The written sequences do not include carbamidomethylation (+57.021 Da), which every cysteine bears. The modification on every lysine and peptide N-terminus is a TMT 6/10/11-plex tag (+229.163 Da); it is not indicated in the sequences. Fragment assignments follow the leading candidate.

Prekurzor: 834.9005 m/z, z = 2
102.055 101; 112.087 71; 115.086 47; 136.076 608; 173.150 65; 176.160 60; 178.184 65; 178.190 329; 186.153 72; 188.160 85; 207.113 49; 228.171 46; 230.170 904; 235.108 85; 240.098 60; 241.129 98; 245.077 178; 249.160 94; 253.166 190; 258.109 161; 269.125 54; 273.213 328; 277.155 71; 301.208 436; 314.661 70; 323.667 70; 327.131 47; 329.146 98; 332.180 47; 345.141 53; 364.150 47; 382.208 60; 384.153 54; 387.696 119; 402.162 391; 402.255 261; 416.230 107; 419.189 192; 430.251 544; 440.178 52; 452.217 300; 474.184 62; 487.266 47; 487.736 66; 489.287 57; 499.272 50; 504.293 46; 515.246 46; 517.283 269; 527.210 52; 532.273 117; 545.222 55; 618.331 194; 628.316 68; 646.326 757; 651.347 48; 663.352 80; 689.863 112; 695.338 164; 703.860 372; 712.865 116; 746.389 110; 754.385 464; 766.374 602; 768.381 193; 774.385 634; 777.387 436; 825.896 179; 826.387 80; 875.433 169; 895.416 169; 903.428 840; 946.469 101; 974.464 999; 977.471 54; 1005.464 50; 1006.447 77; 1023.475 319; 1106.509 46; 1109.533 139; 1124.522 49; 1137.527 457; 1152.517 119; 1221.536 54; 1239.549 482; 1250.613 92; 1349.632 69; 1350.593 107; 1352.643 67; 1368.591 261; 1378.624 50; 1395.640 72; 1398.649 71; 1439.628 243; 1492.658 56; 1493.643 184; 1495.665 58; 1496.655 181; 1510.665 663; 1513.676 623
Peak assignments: 419.189 = y3; 532.273 = y4; 695.338 = y5; 766.374 = y6; 895.416 = y7; 1023.475 = y8; 1152.517 = y9; 1239.549 = y10; 1368.591 = y11; 301.208 = b1; 430.251 = b2; 517.283 = b3; 646.326 = b4; 774.385 = b5; 903.428 = b6; 974.464 = b7; 1137.527 = b8; 1250.613 = b9; 703.860 = b10++; 768.381 = b11++; 245.077 = y2-H2O; 402.162 = y3-NH3; 515.246 = y4-NH3; 1005.464 = y8-H2O; 1006.447 = y8-NH3; 1221.536 = y10-H2O; 1350.593 = y11-H2O; 499.272 = b3-H2O; 628.316 = b4-H2O; 273.213 = a1; 402.255 = a2; 489.287 = a3; 618.331 = a4; 746.389 = a5; 875.433 = a6; 946.469 = a7; 1109.533 = a8; 825.896 = p-H2O++; 826.387 = p-NH3++; 207.113 = int(AY-CO); 235.108 = int(AY); 240.098 = int(EQ-H2O); 249.160 = int(YL-CO); 258.109 = int(EQ); 277.155 = int(YL); 327.131 = int(SEQ-H2O); 329.146 = int(QEA); 345.141 = int(SEQ); 364.150 = int(EAY); 474.184 = int(ESEQ); 504.293 = int(AYLR); 102.055 = immonium E; 112.087 = immonium R-NH3; 136.076 = immonium Y; 230.170 = whole tag
Top hit: AESEQEAYLRED 0.99
Mods: only the fixed ones | Formula: C67[13C]4H110N17[15N]O28 | Monoisotopic mass: 1667.7841 Da | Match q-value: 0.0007 | From protein: Diablo IAP-binding mitochondrial protein (DIABLO, Q9NR28) | Organism: Homo sapiens | Order taken from the database: none

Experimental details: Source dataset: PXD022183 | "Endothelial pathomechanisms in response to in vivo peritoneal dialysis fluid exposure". Sample from Homo sapiens. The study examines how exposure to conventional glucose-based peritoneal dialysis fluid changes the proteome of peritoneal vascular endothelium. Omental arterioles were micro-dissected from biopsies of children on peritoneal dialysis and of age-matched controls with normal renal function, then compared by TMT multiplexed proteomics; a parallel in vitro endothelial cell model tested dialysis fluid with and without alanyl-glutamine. Proteins were subjected to digestion with trypsin. Setup: Q Exactive, HCD.